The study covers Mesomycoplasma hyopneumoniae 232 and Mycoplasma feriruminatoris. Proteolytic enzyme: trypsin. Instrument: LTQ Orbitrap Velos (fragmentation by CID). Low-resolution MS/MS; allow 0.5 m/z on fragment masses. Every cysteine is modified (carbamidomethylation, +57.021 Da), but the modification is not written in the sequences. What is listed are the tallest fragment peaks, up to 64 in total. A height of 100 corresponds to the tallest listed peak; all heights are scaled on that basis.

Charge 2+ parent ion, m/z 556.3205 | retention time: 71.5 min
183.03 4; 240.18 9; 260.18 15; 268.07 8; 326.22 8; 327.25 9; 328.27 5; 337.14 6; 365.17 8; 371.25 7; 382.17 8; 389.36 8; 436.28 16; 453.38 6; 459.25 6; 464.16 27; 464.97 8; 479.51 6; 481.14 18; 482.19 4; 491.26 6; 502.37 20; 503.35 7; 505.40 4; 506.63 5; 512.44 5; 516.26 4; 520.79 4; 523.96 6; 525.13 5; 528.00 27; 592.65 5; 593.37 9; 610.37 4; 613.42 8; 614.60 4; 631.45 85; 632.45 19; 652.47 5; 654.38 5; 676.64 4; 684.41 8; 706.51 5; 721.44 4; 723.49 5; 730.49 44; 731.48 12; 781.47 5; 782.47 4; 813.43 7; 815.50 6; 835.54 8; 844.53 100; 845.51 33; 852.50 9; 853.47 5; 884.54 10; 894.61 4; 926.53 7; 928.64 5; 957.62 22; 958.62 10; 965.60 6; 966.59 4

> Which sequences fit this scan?
GPINVELELK (firm)

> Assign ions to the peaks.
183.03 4 ?; 240.18 9 a_3; 260.18 15 y_2; 268.07 8 ?; 326.22 8 ?; 327.25 9 ?; 328.27 5 ?; 337.14 6 ?; 365.17 8 b_4-17; 371.25 7 y_3-18; 382.17 8 b_4; 389.36 8 y_3; 436.28 16 ?; 453.38 6 a_5; 459.25 6 ?; 464.16 27 ?; 464.97 8 ?; 479.51 6 ?; 481.14 18 ?; 482.19 4 ?; 491.26 6 ?; 502.37 20 y_4; 503.35 7 y_4+i; 505.40 4 ?; 506.63 5 ?; 512.44 5 ?; 516.26 4 ?; 520.79 4 ?; 523.96 6 ?; 525.13 5 ?; 528.00 27 y_9^2; 592.65 5 ?; 593.37 9 b_6-17; 610.37 4 b_6; 613.42 8 y_5-18; 614.60 4 y_5-18+i; 631.45 85 y_5; 632.45 19 y_5+i; 652.47 5 ?; 654.38 5 ?; 676.64 4 ?; 684.41 8 ?; 706.51 5 b_7-17; 721.44 4 ?; 723.49 5 b_7; 730.49 44 y_6; 731.48 12 y_6+i; 781.47 5 ?; 782.47 4 ?; 813.43 7 ?; 815.50 6 ?; 835.54 8 b_8-17; 844.53 100 y_7; 845.51 33 y_7+i; 852.50 9 b_8; 853.47 5 b_8+i; 884.54 10 ?; 894.61 4 ?; 926.53 7 ?; 928.64 5 ?; 957.62 22 y_8; 958.62 10 y_8+i; 965.60 6 b_9; 966.59 4 b_9+i

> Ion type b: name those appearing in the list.
b4, b6, b7, b8 and b9.